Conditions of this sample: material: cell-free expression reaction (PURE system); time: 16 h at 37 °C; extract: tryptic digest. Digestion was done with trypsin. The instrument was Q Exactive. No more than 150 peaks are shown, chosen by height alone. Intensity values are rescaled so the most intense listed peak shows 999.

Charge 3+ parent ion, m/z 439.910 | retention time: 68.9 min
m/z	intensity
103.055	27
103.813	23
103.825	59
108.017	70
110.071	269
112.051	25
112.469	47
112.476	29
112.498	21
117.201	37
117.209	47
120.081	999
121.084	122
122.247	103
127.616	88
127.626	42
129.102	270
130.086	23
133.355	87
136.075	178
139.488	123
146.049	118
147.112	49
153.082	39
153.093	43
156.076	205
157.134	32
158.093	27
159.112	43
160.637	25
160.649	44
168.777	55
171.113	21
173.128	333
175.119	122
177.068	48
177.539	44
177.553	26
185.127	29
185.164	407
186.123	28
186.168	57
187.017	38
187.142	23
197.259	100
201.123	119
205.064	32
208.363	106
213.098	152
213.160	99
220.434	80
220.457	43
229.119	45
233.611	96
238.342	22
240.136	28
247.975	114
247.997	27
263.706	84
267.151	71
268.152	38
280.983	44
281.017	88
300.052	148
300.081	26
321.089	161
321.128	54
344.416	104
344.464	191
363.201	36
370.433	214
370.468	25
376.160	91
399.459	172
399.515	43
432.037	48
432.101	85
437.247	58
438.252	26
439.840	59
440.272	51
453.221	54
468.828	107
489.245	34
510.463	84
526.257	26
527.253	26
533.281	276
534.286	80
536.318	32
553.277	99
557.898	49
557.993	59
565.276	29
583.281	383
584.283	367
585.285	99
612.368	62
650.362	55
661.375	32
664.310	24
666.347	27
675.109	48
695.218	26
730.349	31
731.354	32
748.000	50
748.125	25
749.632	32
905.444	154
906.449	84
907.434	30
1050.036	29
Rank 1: LVSIDEKPNFR 0.95
Molecular formula: C59H96N16O18
Explained intensity: 26%
Cleavages seen: 5 of 10
Protein match: Riboflavin synthase (ribC, P0AFU8)
Position in protein: 12-22
Ions assigned: 120.081 is imm(F), 121.084 is imm(F) M+1, 153.082 is y(2)-NH3(2+), 158.093 is y(1)-NH3, 175.119 is y(1), 185.164 is a(2), 186.168 is a(2) M+1, 213.160 is b(2), 453.221 is y(7)(2+), 533.281 is y(4), 534.286 is y(4) M+1, 553.277 is y(9)(2+), 661.375 is y(5), 905.444 is y(7), 906.449 is y(7) M+1